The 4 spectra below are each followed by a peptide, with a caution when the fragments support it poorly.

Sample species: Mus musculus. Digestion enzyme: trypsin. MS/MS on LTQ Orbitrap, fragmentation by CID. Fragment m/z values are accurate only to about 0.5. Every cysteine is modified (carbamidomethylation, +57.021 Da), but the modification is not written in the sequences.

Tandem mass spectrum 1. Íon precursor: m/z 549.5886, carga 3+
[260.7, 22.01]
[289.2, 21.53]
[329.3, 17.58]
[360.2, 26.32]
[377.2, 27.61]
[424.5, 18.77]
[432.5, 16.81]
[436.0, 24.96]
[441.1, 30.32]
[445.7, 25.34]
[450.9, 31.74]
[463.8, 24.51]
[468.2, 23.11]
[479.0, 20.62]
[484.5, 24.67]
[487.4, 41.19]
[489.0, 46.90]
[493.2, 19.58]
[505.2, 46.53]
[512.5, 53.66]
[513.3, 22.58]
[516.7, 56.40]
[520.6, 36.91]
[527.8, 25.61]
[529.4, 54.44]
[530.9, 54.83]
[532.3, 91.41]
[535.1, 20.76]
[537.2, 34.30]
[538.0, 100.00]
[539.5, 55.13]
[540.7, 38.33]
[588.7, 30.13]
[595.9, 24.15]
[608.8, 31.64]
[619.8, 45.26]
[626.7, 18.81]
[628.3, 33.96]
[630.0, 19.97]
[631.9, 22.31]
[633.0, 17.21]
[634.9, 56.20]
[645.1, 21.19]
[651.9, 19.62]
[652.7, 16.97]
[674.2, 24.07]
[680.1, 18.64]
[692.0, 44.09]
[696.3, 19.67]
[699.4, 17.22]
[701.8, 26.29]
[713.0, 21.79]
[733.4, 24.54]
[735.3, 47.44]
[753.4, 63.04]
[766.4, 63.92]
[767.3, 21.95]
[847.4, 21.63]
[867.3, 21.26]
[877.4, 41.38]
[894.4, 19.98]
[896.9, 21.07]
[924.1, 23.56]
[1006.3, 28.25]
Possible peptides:
- YDIM[Oxidation]NLQYTEANR [0.99]
Precursor mass error: +2.0 ppm
Observed mass: 1645.744 Da
Annotation:
b6 766.4
y6 753.4
b8²⁺ 529.4
y10²⁺ 628.3
y7²⁺ 441.1
y6²⁺ 377.2
y3 360.2
b6 M+1 767.3
y2 289.2
b7 894.4
b11²⁺ 680.1

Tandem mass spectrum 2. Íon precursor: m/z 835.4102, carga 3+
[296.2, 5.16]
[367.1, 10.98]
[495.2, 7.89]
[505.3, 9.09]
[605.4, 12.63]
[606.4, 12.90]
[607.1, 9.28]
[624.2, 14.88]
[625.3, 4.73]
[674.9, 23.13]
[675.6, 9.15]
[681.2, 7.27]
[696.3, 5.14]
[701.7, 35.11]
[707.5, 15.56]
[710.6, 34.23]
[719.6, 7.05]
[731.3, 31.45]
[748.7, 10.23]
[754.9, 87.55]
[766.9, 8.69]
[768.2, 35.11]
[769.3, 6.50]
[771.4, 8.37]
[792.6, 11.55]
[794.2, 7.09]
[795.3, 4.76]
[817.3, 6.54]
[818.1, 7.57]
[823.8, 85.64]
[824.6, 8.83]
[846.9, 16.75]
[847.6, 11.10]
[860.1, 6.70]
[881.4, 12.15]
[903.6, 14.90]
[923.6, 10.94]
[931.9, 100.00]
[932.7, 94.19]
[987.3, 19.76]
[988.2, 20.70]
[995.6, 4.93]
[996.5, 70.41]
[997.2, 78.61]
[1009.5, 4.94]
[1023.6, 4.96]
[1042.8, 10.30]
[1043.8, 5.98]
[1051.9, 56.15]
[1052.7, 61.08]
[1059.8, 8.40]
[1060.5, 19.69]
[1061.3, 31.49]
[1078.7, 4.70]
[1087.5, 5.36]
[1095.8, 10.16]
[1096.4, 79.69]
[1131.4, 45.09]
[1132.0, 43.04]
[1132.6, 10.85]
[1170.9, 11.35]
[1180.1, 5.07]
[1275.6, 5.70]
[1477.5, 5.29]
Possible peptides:
- ELAAQEGLCIAHSDKIYSNAGEK [0.99]
Precursor mass error: +3.0 ppm
Observed mass: 2503.209 Da
Annotation:
y17²⁺ 931.9
y21³⁺ 754.9
y20²⁺ 1096.4
y18²⁺ 996.5
y21²⁺ 1131.4
y7 768.2
y13²⁺ 710.6
y20³⁺ 731.3
y12²⁺ 674.9
y19²⁺ 1060.5
y15²⁺ 846.9
y19³⁺ 707.5
y16²⁺ 903.6
b6-H2O 624.2
y11²⁺ 606.4
y6 605.4
y8 881.4
y22³⁺ 792.6
b4-H2O 367.1
b14²⁺ or y21-H2O³⁺ 748.7
y9²⁺ 505.3
y14²⁺ 766.9
b5-H2O 495.2
b7-H2O 681.2
b16-H2O²⁺ 860.1
y7 M+1 769.3
b12-H2O 1275.6
b3-H2O 296.2
y9 1009.5

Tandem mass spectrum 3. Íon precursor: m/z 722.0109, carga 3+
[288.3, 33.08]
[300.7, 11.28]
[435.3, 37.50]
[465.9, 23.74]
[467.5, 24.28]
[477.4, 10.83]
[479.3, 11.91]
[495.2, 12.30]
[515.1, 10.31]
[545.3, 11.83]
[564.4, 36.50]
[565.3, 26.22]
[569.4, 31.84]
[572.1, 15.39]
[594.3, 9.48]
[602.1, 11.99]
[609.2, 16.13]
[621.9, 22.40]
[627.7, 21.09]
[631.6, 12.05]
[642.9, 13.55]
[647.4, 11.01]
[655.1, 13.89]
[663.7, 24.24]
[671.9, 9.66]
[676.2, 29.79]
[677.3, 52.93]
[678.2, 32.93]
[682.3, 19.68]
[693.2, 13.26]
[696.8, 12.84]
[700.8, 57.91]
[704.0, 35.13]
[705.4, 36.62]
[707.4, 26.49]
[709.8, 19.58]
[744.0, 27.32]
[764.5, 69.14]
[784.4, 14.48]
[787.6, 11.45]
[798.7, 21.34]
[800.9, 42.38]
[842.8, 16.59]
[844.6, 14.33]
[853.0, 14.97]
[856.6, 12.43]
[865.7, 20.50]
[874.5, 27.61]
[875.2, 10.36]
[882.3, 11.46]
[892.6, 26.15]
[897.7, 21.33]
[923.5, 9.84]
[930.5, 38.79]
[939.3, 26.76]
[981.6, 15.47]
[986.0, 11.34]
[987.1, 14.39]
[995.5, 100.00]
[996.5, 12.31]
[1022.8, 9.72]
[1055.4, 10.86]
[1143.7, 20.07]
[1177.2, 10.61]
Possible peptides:
- DSCWHSSVALEQSIEFIR [0.99]
Precursor mass error: +2.5 ppm
Observed mass: 2163.011 Da
Annotation:
b17²⁺ 995.5
y6 764.5
b12²⁺ 700.8
y5 677.3
b14²⁺ 800.9
y3 435.3
y4 564.4
y2 288.3
y7-H2O 874.5
b16²⁺ 939.3
y7 892.6
b15²⁺ 865.7
b10 1143.7
y16²⁺ 981.6
y16³⁺ 655.1
y12²⁺ 696.8
b15-H2O²⁺ 856.6

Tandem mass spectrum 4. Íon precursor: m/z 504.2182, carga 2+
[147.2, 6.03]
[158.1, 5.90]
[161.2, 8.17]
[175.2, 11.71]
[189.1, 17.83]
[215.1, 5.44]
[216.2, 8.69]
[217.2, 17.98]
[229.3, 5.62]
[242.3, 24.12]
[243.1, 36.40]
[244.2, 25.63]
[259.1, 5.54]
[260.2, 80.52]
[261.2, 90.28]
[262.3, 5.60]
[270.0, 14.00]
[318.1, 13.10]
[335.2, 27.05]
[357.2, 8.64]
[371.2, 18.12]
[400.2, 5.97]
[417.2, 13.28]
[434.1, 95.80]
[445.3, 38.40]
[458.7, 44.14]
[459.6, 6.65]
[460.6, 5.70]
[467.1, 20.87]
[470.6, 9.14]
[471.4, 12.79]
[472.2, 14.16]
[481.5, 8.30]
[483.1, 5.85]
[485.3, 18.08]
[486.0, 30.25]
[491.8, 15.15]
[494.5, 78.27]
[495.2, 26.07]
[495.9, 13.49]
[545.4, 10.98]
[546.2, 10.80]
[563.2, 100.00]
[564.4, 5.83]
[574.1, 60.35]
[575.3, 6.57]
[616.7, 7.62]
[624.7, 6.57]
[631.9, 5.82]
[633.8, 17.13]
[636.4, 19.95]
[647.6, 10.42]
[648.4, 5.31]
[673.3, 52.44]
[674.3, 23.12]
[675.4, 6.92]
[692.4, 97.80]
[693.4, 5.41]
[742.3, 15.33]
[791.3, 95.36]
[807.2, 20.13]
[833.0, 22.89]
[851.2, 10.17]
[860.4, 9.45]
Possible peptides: no confident match
Observed mass: 1006.422 Da